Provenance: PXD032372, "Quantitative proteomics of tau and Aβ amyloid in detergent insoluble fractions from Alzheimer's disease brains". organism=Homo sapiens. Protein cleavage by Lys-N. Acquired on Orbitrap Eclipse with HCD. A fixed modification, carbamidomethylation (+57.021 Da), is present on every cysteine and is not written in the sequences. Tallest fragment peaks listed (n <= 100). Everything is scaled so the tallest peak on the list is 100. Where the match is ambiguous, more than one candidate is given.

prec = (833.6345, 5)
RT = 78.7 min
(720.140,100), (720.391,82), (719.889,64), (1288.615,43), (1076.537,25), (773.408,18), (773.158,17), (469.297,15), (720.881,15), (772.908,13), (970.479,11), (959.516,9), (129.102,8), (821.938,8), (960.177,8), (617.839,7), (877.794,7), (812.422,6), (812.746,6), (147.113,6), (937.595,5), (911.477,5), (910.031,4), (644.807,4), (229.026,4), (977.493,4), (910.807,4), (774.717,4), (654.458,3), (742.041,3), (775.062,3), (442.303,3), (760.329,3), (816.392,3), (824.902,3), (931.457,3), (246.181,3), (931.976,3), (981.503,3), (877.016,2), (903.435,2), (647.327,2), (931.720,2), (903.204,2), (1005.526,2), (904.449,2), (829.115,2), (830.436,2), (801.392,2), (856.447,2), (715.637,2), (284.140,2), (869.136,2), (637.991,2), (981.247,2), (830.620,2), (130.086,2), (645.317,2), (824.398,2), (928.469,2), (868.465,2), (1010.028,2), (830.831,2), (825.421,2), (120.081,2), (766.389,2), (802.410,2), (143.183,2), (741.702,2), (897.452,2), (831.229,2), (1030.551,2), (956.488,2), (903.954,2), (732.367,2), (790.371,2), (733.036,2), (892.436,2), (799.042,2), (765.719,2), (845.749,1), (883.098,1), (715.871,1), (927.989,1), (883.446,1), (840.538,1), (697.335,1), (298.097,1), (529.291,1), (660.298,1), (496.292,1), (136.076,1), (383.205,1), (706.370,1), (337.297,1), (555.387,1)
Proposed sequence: KLTADFREDPDPRKVNLGVGAYRTDDCHPWVLPVVK
Estimated confidence: 0.90
Not ruled out: none in contention
Mods: only the fixed ones
Formula: C186H291N53O54S
Error: -0.3 ppm
Matched intensity: 23%
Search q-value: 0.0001
Protein: Aspartate aminotransferase, cytoplasmic (GOT1, P17174)
Position in protein: 20-55
Species: Homo sapiens
Residues the ladder does not order: K1-D5, F6-D9, P10-D11, P12-D26, C27-H28, P33-V34
What each peak is: F immonium = 120.081, y1-H2O = 129.102, y1-NH3 = 130.086, Y immonium = 136.076, y1 = 147.113, y2 = 246.181, PWV internal = 383.205, y4 = 442.303, y8 2+ = 469.297, PWVL internal = 496.292, b5 = 529.291, y5 = 555.387, y10 2+ = 617.839, b11 2+ = 644.807, y6 = 654.458, y7 = 840.538, y8 = 937.595, y25 3+ = 959.516, b26 3+ = 977.493, b9 = 1076.537, b11 = 1288.615